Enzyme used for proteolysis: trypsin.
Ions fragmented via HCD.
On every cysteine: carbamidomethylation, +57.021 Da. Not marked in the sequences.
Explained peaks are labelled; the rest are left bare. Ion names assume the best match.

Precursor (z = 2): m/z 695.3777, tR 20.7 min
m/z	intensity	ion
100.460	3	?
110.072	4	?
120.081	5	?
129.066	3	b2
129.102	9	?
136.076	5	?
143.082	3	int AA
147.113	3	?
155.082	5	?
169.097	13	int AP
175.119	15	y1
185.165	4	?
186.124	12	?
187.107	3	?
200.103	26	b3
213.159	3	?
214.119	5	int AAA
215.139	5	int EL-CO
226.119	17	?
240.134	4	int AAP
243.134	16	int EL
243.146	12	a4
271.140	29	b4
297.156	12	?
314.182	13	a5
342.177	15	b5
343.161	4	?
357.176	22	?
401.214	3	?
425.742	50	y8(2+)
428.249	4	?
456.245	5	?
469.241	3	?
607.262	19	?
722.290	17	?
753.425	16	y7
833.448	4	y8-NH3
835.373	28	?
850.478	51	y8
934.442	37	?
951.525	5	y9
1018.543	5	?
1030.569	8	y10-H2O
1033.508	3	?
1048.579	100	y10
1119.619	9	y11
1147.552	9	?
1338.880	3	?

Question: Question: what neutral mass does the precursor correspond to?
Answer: The value is 1388.741 Da, the product of (m/z − 1.00728) and 2.

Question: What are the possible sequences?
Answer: AGAAAPTPPAPELAR
P(correct): 0.99
Also possible: nothing close